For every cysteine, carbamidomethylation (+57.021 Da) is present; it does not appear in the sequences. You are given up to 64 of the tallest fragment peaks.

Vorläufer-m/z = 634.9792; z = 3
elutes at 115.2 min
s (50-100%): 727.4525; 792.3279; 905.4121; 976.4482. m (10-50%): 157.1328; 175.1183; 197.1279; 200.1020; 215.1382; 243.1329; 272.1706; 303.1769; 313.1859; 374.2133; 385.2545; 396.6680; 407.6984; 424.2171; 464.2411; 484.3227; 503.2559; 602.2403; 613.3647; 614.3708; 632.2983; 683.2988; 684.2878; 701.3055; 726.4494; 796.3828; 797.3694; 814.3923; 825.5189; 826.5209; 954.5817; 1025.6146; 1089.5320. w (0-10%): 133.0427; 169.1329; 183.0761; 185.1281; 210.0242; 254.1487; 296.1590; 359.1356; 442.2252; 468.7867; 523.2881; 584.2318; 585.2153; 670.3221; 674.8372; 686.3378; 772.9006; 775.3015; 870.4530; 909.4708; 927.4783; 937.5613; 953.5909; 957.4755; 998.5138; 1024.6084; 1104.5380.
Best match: QAGSEEVLLALCEEAQR 0.99
Modified residues: only the fixed ones
Molecular formula: C78H131N23O30S
Monoisotopic mass: 1901.9153 Da
Intensity explained: 53%
Cleavages seen: 12 of 16
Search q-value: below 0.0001
Organism: Pseudomonas aeruginosa
What each peak is:
  133.0427 C(cam) immonium
  157.1328 internal LA-28
  175.1183 y1
  183.0761 b2-17
  185.1281 internal LA
  200.1020 b2
  303.1769 y2
  374.2133 y3
  396.6680 y6(2+)
  503.2559 y4
  584.2318 b6-18
  585.2153 b6-17
  602.2403 b6
  632.2983 y5
  683.2988 b7-18
  684.2878 b7-17
  701.3055 b7
  775.3015 y6-17
  792.3279 y6
  796.3828 b8-18
  797.3694 b8-17
  814.3923 b8
  905.4121 y7
  909.4708 b9-18
  927.4783 b9
  976.4482 y8
  998.5138 b10
  1089.5320 y9
Looks chimeric with: CPTPVLMFSSLTHEGAR [z=3] - b3 359.1356, y6 670.3221, y9 957.4755, y10 1104.5380

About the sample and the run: Source organism: Pseudomonas aeruginosa PAO1. Enzyme: trypsin. Measured on Q Exactive.